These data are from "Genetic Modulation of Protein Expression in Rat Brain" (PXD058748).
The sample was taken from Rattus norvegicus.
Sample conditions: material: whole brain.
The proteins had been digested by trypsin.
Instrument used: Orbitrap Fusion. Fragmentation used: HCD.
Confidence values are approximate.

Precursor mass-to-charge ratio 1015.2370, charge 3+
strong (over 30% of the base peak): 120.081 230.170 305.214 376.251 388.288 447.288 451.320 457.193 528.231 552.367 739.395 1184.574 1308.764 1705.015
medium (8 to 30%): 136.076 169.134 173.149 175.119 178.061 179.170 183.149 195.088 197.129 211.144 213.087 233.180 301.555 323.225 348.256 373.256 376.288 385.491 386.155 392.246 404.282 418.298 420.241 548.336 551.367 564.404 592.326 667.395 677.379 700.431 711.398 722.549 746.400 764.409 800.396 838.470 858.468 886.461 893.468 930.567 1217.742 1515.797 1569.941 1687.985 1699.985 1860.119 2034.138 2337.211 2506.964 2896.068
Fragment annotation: 376.251 -> b1; 451.320 -> y1; 305.214 -> cleaved tag; 552.367 -> y2; 1184.574 -> b9; 447.288 -> b2; 120.081 -> imm F; 677.379 -> b4; 348.256 -> a1; 930.567 -> y14++; 136.076 -> imm Y; 1860.119 -> y14; 764.409 -> b5; 548.336 -> b3; 746.400 -> b5-H2O; 667.395 -> y3; 1217.742 -> y9; 893.468 -> b6-H2O
Proposed sequence: (tmtpro)-AATESFASDPILYRPVAVALDTK(tmtpro)
How sure: 90%
Mods: a TMTpro tag on the N-terminus and a TMTpro tag on K23; Monoisotopic mass: 3042.6887 Da; Intensity explained: 42%; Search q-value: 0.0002